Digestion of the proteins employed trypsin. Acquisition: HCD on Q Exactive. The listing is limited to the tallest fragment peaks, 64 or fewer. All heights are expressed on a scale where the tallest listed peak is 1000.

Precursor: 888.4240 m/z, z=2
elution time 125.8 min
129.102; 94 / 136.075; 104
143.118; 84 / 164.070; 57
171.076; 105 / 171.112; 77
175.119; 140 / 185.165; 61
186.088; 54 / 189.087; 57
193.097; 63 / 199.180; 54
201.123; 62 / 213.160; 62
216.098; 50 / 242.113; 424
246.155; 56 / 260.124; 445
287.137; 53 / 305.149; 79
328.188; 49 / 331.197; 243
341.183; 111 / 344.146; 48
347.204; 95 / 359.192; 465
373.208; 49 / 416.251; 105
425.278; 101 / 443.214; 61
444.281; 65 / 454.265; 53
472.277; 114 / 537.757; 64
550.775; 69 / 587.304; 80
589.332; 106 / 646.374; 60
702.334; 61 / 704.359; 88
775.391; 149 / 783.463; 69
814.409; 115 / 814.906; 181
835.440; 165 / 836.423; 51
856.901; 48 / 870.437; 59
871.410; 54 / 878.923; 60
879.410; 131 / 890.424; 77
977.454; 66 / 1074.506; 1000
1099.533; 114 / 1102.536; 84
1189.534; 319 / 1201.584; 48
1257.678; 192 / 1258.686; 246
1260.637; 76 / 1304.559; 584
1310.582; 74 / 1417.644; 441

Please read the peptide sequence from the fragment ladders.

The precursor ion at m/z 888.4240 carries charge 2+, so its neutral mass is 1774.833 Da.

y ions: C-terminus first, starting mass water plus a proton (19.018):
y1 175.119: +156.101 = R
y3 347.204: +172.085 = a gap, perhaps A + T
y5 589.332: +242.128 = a gap, perhaps E + L/I, or K + N
y6 704.359: +115.027 = D
y7 775.391: +71.032 = A
y8 890.424: +115.033 = D
y9 977.454: +87.030 = S
y10 1074.506: +97.052 = P
y11 1189.534: +115.028 = D
y12 1304.559: +115.025 = D
y13 1417.644: +113.085 = L/I
Step from the last y ion to MH+: 358.20 = a gap that this step does not resolve

b ions read from the N-terminal end; the starting point is a proton (1.007):
b2 189.087: +188.080 = a gap, perhaps G + M, or S + T
b3 260.124: +71.037 = A
b4 359.192: +99.068 = V
b5 472.277: +113.085 = L/I
b6 587.304: +115.027 = D
b7 702.334: +115.030 = D

Result: {188.080}AVLDDPSDAD{242.128}{172.085}R, incomplete where a mass is shown. Each L may be isoleucine.

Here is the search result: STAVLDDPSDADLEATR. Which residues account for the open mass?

188.080 Da is ST, whose residues add up to 188.080.
242.128 Da is LE, whose residues add up to 242.127.
172.085 Da is AT, whose residues add up to 172.085.
The peptide's calculated mass is 1774.822 Da.

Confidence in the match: 0.90
Ions assigned:
1074.51 y10
1304.56 y12
359.19 b4
260.12 b3
1417.64 y13
242.11 b3-H2O
1189.53 y11
331.20 a4
775.39 y7
175.12 y1
879.41 precursor-H2O++
472.28 b5
341.18 b4-H2O
589.33 y5
171.08 b2-H2O
347.20 y3
704.36 y6
143.12 internal AV-CO
587.30 b6
171.11 internal AV
890.42 y8
977.45 y9
444.28 a5
537.76 y10++
213.16 internal VL
702.33 b7
185.17 internal VL-CO
443.21 internal VLDD
189.09 b2
454.27 b5-H2O
328.19 internal VLD
344.15 internal LDD